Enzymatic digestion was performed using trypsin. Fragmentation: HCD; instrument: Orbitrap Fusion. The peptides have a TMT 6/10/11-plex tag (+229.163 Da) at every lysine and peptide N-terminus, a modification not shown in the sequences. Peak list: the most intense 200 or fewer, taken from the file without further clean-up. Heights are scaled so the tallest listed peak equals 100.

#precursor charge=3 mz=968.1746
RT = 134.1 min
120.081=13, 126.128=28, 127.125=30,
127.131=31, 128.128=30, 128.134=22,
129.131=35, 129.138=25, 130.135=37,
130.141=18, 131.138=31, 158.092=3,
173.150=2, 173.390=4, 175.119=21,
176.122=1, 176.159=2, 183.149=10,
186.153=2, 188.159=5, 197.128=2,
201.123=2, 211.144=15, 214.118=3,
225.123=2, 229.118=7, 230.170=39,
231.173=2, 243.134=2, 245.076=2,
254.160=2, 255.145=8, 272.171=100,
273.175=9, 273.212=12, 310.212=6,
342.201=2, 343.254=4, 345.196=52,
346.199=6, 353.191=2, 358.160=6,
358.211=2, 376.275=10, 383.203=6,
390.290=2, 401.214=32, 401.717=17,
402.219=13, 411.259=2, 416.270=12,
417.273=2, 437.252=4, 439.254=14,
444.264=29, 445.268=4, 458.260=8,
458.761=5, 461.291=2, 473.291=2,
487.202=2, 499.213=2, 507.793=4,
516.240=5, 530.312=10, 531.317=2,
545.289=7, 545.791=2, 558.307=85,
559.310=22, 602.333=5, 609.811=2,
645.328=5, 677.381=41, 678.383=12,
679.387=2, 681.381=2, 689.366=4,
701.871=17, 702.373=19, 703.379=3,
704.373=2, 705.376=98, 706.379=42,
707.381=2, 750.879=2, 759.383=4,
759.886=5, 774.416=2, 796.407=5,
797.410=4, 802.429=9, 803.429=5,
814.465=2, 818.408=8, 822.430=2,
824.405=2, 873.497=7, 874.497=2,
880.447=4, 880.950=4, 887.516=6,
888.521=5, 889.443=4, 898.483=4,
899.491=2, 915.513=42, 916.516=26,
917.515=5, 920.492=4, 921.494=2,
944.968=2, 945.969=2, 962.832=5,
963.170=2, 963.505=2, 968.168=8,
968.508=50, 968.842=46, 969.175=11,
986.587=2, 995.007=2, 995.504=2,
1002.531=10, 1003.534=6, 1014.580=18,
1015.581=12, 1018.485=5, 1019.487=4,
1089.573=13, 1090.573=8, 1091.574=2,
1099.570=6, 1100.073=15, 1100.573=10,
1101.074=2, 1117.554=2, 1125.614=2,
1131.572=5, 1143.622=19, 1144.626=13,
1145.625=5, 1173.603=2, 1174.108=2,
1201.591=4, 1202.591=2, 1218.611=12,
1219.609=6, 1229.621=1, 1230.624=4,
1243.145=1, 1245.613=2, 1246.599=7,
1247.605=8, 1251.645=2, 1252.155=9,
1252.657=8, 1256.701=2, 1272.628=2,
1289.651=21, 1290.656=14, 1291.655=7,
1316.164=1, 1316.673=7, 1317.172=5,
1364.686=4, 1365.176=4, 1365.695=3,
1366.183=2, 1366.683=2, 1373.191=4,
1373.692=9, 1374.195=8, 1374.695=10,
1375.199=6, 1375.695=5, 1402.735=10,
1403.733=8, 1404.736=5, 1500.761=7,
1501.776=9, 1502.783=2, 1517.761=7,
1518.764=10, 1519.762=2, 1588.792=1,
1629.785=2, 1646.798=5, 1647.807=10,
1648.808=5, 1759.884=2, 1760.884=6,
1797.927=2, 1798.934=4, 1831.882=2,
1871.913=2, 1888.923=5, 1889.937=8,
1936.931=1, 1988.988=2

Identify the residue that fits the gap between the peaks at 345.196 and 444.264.
Here the gap is 99.068, a match for valine (V) with its residue mass of 99.068.

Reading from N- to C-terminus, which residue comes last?
Arginine [R].

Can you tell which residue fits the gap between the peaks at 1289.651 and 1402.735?
Measured gap 113.084 versus residue mass 113.084: a match to leucine or isoleucine (L/I).

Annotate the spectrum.
| m/z | ion |
|---|---|
| 175.12 | y1 |
| 272.17 | y2 |
| 401.21 | y3 |
| 516.24 | y4 |
| 873.50 | y5 |
| 437.25 | y5(2+) |
| 1002.53 | y6 |
| 1089.57 | y7 |
| 545.29 | y7(2+) |
| 1218.61 | y8 |
| 609.81 | y8(2+) |
| 1289.65 | y9 |
| 645.33 | y9(2+) |
| 1402.74 | y10 |
| 701.87 | y10(2+) |
| 1517.76 | y11 |
| 759.38 | y11(2+) |
| 1646.80 | y12 |
| 1759.88 | y13 |
| 880.45 | y13(2+) |
| 1888.92 | y14 |
| 944.97 | y14(2+) |
| 1099.57 | y17(2+) |
| 345.20 | b1 |
| 444.26 | b2 |
| 558.31 | b3 |
| 705.38 | b4 |
| 802.43 | b5 |
| 915.51 | b6 |
| 1014.58 | b7 |
| 1143.62 | b8 |
| 1256.70 | b9 |
| 1500.76 | b11 |
| 1251.65 | b18(2+) |
| 1316.16 | b19(2+) |
| 158.09 | y1-17 |
| 254.16 | y2-18 |
| 255.15 | y2-17 |
| 383.20 | y3-18 |
| 499.21 | y4-17 |
| 1201.59 | y8-17 |
| 1272.63 | y9-17 |
| 1629.79 | y12-17 |
| 1871.91 | y14-17 |
| 898.48 | b6-17 |
| 1125.61 | b8-18 |
| 1243.15 | b18-17(2+) |
| 416.27 | a2 |
| 530.31 | a3 |
| 677.38 | a4 |
| 887.52 | a6 |
| 986.59 | a7 |
| 968.17 | precursor(3+) |
| 183.15 | PL-28 internal |
| 201.12 | VE-28 internal |
| 211.14 | PL internal |
| 214.12 | VN internal |
| 225.12 | EL-18 internal |
| 229.12 | VE internal |
| 243.13 | EL internal |
| 245.08 | ED internal |
| 310.21 | PLV internal |
| 342.20 | LVE internal |
| 358.16 | LED internal |
| 358.21 | FPL internal |
| 439.25 | PLVE internal |
| 473.29 | KD internal |
| 487.20 | ELED internal |
| 602.33 | EKD internal |
| 681.38 | PLVELE internal |
| 689.37 | SEKD internal |
| 703.38 | ESEK internal |
| 120.08 | F immonium |
| 230.17 | cleaved tag |
| 126.13 | reporter |
| 127.13 | reporter |
| 127.13 | reporter |
| 128.13 | reporter |
| 128.13 | reporter |
| 129.13 | reporter |
| 129.14 | reporter |
| 130.14 | reporter |
| 130.14 | reporter |
| 131.14 | reporter |
| 176.12 | y1+i |
| 231.17 | cleaved tag+i |
| 273.18 | y2+i |
| 346.20 | b1+i |
| 402.22 | y3+i |
| 417.27 | a2+i |
| 445.27 | b2+i |
| 531.32 | a3+i |
| 545.79 | y7(2+)+i |
| 559.31 | b3+i |
| 678.38 | a4+i |
| 679.39 | a4+2i |
| 702.37 | y10(2+)+i |
| 706.38 | b4+i |
| 707.38 | b4+2i |
| 759.89 | y11(2+)+i |
| 803.43 | b5+i |
| 874.50 | y5+i |
| 880.95 | y13(2+)+i |
| 888.52 | a6+i |
| 899.49 | b6-17+i |
| 916.52 | b6+i |
| 917.52 | b6+2i |
| 1003.53 | y6+i |
| 1015.58 | b7+i |
| 1090.57 | y7+i |
| 1091.57 | y7+2i |
| 1100.07 | y17(2+)+i |
| 1100.57 | y17(2+)+2i |
| 1101.07 | y17(2+)+3i |
| 1144.63 | b8+i |
| 1145.63 | b8+2i |
| 1202.59 | y8-17+i |
| 1219.61 | y8+i |
| 1290.66 | y9+i |
| 1291.66 | y9+2i |
| 1403.73 | y10+i |
| 1404.74 | y10+2i |
| 1501.78 | b11+i |
| 1502.78 | b11+2i |
| 1518.76 | y11+i |
| 1519.76 | y11+2i |
| 1889.94 | y14+i |

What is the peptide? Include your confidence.
DVNFPLVELEDIAESEKDEPR [0.99]

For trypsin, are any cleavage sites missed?
It contains 1, located after K17.